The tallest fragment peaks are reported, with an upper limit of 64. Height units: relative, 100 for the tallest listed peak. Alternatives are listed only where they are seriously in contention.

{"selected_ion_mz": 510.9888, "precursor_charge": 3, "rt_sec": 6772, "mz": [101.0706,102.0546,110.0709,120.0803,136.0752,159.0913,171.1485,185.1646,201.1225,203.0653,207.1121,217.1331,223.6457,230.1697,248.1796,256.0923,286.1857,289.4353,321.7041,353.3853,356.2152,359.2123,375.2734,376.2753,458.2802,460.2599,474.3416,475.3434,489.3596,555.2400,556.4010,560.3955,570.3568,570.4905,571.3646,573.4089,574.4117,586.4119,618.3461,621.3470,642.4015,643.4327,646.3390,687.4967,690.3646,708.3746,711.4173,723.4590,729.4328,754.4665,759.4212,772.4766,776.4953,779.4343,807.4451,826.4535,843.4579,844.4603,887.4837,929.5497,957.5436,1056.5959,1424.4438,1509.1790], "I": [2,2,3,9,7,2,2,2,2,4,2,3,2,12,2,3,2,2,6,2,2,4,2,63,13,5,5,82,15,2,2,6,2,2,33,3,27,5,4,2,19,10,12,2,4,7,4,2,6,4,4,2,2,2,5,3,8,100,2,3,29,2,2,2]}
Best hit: [TMT6plex]-EVLASDLVVK[TMT6plex] [near certain]
Mods: a TMT 6/10/11-plex tag on the N-terminus and a TMT 6/10/11-plex tag on K10; Monoisotopic mass: 1529.9434 Da; Error: +0.7 ppm; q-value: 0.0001; Species: Felis catus
Fragment assignments:
- b6, 844.46
- y2, 475.34
- y1, 376.28
- b3, 571.36
- b7, 957.54
- y3, 574.41
- b4, 642.40
- b2, 458.28
- cleaved tag, 230.17
- b5, 729.43
- b1, 359.21
- b5-H2O, 711.42
- int. SD, 203.07
- b6-H2O, 826.45
- a7, 929.55
- y4, 687.50
- imm E, 102.05
- y3-H2O, 556.40

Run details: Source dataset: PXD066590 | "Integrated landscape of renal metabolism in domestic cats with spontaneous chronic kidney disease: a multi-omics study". This one is from Felis catus. Experimental condition: material: kidney medulla. Digestion protease: trypsin. Instrument = Orbitrap Fusion Lumos.